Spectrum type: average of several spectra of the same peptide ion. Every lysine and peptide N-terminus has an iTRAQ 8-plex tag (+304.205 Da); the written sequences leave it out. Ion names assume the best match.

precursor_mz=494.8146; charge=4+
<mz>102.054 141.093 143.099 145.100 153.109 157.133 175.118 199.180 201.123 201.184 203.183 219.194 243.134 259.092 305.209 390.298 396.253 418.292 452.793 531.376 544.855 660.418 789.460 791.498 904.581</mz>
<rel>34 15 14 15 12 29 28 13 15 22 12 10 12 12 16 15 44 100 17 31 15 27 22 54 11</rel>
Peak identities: {"175.118": "y1 +R", "791.498": "y4 +PSK", "396.253": "y4^2+", "904.581": "y5 +I", "452.793": "y5^2+", "544.855": "y7^2+ +AI", "418.292": "b1 +I", "531.376": "b2 +L", "660.418": "b3 +E", "789.460": "b4 +E", "390.298": "a1", "243.134": "int(LE)", "259.092": "int(EE)", "102.054": "imm E", "305.209": "tag ion"}
Rank 1: ILEEVAIIPSKR, very high, 99%
Modifications: only the fixed ones
Theoretical neutral mass: 1975.2291 Da
Intensity explained: 74%
Cleavages seen: 8 of 11
Order not shown by the fragments: A6-I7, P9-K11

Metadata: The sample was sourced from Arabidopsis thaliana. MS/MS fragmentation: HCD.